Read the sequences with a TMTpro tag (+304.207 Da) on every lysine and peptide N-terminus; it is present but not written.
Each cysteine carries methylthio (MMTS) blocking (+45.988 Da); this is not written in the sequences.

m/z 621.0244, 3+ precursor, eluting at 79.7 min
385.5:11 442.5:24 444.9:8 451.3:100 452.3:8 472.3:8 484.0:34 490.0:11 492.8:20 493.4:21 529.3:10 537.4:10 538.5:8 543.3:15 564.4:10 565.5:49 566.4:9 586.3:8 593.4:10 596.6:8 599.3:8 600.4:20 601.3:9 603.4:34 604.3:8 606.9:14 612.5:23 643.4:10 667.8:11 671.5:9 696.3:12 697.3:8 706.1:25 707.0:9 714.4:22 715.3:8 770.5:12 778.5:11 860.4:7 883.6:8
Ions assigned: 451.3 (y1 +K), 600.4 (y2 +C), 714.4 (y3 +N), 490.0 (y5(2+) +TY), 671.5 (b4), 770.5 (b5 +V), 883.6 (b6 +I), 442.5 (b6(2+)), 492.8 (b7(2+) +T), 706.1 (b10(2+) +YNC), 860.4 (y4-17), 484.0 (b7-18(2+)), 565.5 (b8-18(2+)), 452.3 (y1+i), 601.3 (y2+i), 715.3 (y3+i)
Best candidate: VAPVVITYNCK, 99%
PTMs: only the fixed ones; Elemental formula: C72[13C]14H143N15[15N]4O21S2; Bonds covered: 7 of 10; Protein match: Paladin (PALD1, Q9ULE6); Position in protein: 56-66; Species: Homo sapiens; Precursor neutral mass: 1860.051 Da; Stretches of unproven order: V1-V4

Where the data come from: This sample is of Homo sapiens origin. The sample: strain: neuroblastoma cell line expressing inducible ALK-BirA*; material: cells; extract: streptavidin pull-down of biotinylated proteins. Cleavage enzyme: trypsin. The peptide ions were fragmented by CID; the mass spectrometer was Orbitrap Fusion Lumos. Fragment masses are of low resolution, good to about 0.5 m/z.